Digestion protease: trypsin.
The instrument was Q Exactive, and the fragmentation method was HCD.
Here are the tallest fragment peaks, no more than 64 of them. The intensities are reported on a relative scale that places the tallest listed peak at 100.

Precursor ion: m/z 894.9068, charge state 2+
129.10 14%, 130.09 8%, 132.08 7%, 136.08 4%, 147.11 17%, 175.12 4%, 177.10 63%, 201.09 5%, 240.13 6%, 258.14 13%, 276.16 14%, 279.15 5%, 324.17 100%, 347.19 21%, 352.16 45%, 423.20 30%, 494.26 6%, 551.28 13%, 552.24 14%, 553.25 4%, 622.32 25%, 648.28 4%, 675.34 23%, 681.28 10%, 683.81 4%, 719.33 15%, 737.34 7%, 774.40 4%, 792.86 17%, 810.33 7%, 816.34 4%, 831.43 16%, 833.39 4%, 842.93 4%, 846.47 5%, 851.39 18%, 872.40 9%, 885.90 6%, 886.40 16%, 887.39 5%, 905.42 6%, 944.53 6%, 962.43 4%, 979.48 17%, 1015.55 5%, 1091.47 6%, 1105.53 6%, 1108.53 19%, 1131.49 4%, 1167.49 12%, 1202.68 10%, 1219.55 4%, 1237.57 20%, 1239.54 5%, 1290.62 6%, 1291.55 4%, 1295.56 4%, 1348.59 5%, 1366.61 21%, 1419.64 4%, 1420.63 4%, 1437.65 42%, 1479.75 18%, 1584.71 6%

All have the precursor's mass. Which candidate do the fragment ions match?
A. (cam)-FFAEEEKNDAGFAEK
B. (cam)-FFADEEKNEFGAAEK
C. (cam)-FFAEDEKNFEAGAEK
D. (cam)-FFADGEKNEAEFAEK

Answer: A

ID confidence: 0.85
Fragment annotation: 129.10 y1-H2O | 130.09 y1-NH3 | 147.11 y1 | 177.10 a1 | 201.09 internal AE | 258.14 y2-H2O | 276.16 y2 | 324.17 a2 | 347.19 y3 | 352.16 b2 | 423.20 b3 | 494.26 y4 | 551.28 y5 | 552.24 b4 | 622.32 y6 | 648.28 b11++ | 681.28 b5 | 683.81 y12++ | 719.33 y13++ | 737.34 y7 | 792.86 y14++ | 810.33 b6 | 851.39 y8 | 885.90 precursor-H2O++ | 886.40 precursor-NH3++ | 979.48 y9 | 1108.53 y10 | 1167.49 b9 | 1219.55 y11-H2O | 1237.57 y11 | 1295.56 b11 | 1348.59 y12-H2O | 1366.61 y12 | 1419.64 y13-H2O | 1420.63 y13-H2O iso1 | 1437.65 y13 | 1584.71 y14